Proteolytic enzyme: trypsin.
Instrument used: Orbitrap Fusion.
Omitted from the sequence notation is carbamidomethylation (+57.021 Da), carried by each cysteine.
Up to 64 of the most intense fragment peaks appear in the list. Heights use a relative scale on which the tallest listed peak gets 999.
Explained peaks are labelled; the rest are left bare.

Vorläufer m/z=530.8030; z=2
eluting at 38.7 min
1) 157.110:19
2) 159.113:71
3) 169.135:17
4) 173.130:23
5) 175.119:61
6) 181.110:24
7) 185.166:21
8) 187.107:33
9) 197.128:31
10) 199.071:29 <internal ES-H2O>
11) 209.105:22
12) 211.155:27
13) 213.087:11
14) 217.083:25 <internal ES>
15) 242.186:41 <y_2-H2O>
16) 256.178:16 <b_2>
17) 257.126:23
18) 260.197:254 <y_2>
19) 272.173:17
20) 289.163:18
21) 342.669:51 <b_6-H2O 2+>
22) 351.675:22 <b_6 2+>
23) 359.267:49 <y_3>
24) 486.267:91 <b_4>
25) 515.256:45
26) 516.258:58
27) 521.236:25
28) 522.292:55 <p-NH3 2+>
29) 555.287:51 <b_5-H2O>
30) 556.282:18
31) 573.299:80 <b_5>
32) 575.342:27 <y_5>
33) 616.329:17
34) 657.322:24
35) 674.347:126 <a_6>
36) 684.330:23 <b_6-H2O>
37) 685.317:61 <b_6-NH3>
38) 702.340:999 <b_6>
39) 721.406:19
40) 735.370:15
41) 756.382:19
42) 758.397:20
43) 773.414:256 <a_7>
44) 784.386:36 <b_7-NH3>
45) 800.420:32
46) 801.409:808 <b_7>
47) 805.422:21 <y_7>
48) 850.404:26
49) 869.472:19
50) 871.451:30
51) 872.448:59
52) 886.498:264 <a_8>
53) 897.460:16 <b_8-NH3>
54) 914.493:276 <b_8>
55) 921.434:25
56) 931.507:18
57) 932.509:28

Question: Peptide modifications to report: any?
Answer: No, none to report.

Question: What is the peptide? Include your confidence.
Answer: RVTESEVIK
Estimated probability: 0.99

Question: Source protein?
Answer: prephenate dehydrogenase (SPO3176, Q5LNM7, Ruegeria pomeroyi), residues 208 to 216.

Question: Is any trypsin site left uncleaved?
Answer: 1 found, after R1.